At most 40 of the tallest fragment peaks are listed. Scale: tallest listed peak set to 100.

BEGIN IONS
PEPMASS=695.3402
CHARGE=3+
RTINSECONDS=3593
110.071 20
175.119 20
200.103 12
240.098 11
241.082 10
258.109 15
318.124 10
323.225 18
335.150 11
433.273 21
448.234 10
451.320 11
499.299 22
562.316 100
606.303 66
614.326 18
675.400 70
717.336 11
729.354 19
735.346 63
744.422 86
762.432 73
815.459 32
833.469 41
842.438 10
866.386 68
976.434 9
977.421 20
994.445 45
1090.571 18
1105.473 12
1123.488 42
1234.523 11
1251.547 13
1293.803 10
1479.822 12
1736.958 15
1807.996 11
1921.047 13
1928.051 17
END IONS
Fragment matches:
175.119 → y1+ +R
335.150 → y2+ +C(cam)
448.234 → y3+ +L
606.303 → y5+ +GT
735.346 → y6+ +E
866.386 → y7+ +M
994.445 → y8+ +Q
1123.488 → y9+ +E
1251.547 → y10+ +Q
433.273 → b2+ +(tmtpro)-GA
562.316 → b3+ +E
675.400 → b4+ +L
762.432 → b5+ +S
833.469 → b6+ +A
1090.571 → b8+ +QE
318.124 → y2-NH3+
717.336 → y6-H2O+
976.434 → y8-H2O+
977.421 → y8-NH3+
1105.473 → y9-H2O+
1234.523 → y10-NH3+
744.422 → b5-H2O+
815.459 → b6-H2O+
200.103 → internal-AQ
240.098 → internal-QE-H2O
258.109 → internal-QE
Ranking:
#1 (tmtpro)-GAELSAQEQMEGTLC(cam)R (prob. 99%)
Modifications: a TMTpro tag on the N-terminus and carbamidomethylation on C15; Calculated mass: 2082.9999 Da; Share of listed intensity explained: 81%; Cleavages seen: 13 of 15; Observed mass: 2082.999 Da; Order not fixed by the main ion series: G1-A2, G12-T13

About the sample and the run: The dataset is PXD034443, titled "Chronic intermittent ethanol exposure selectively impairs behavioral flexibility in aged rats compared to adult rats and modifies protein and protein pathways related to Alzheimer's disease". Sampled organism(s): Rattus norvegicus. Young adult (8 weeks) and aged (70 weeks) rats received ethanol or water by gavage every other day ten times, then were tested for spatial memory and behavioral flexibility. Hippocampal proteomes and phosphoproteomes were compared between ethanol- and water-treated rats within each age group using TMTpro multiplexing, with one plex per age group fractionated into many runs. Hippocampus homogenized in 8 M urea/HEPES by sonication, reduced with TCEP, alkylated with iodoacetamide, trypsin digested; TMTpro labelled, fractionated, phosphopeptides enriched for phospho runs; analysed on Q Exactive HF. Conditions of this sample: material: hippocampus; time: young adult (8 weeks old at start); tmt mix: ethanol gavage and water gavage rats; fraction: 12. Digest: trypsin. Acquisition instrument: Q Exactive HF.